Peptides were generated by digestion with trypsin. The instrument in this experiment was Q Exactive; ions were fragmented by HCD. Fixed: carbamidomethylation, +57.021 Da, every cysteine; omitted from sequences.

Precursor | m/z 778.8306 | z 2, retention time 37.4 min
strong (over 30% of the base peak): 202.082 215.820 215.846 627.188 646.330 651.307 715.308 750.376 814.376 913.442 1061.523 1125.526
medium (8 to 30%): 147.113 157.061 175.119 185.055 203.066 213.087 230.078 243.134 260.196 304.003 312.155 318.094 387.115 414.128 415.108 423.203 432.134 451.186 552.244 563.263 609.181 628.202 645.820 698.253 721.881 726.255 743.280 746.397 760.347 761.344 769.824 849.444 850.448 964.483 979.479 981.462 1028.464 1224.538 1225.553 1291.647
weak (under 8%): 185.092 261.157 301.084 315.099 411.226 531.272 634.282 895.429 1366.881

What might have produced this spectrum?
1. SDDNPDVVYETM[Oxidation]R (0.99)

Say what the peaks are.
175.119 [y1], 423.203 [y3], 552.244 [y4], 715.308 [y5], 814.376 [y6], 913.442 [y7], 1028.464 [y8], 1125.526 [y9], 563.263 [y9++], 203.066 [b2], 318.094 [b3], 432.134 [b4], 743.280 [b7], 651.307 [y5-CH4SO], 750.376 [y6-CH4SO], 849.444 [y7-CH4SO], 895.429 [y7-H2O], 1061.523 [y9-CH4SO], 185.055 [b2-H2O], 414.128 [b4-H2O], 415.108 [b4-NH3], 627.188 [b6-NH3], 726.255 [b7-NH3], 769.824 [precursor-H2O++], 185.092 [internal PD-CO], 202.082 [internal DN-CO], 213.087 [internal PD], 230.078 [internal DN], 312.155 [internal PDV], 411.226 [internal PDVV], 850.448 [y7-CH4SO M+1]

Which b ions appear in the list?
b2, b3, b4 and b7.